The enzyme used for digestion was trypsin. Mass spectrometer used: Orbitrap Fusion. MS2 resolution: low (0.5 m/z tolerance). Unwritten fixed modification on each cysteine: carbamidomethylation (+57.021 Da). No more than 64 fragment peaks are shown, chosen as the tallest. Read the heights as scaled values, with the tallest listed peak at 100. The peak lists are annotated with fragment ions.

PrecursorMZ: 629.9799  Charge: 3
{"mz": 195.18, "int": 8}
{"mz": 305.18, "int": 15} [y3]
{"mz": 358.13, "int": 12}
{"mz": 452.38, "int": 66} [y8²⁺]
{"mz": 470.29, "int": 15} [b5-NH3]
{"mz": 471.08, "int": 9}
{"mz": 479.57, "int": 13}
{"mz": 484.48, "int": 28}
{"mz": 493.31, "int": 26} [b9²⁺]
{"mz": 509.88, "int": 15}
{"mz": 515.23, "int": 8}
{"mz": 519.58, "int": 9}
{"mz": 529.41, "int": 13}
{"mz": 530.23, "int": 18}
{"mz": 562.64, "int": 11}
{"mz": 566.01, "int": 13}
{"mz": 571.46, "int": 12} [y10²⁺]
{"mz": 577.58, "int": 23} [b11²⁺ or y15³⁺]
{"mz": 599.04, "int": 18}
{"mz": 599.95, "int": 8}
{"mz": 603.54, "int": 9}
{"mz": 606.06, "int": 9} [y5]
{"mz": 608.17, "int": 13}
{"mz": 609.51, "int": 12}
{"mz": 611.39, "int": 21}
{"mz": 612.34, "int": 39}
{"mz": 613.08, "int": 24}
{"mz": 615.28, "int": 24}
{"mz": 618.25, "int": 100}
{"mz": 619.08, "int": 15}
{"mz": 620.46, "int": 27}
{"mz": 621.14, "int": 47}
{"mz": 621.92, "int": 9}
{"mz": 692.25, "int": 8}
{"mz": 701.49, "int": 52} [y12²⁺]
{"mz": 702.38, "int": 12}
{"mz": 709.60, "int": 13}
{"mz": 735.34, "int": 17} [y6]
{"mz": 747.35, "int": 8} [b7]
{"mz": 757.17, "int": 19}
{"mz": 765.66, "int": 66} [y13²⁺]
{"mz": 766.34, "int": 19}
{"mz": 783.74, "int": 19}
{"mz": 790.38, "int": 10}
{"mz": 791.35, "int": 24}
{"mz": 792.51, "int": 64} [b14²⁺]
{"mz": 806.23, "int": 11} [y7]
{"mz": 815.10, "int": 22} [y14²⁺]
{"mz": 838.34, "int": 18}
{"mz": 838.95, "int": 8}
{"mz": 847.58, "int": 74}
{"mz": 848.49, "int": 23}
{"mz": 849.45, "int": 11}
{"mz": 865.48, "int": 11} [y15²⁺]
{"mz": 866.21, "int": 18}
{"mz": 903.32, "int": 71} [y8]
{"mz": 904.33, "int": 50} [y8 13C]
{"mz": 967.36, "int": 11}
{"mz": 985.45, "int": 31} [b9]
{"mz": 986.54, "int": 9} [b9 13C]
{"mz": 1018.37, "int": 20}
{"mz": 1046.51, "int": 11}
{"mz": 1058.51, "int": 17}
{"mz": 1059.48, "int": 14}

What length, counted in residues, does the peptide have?
17 amino acid residues.

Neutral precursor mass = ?
That works out to 1886.918 Da: (m/z − 1.00728) × 3.

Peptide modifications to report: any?
Modifications to report: none.

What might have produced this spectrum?
GTTVKPYTHPAEWDSAK
Assignment confidence: 99%
Alternative assignments: none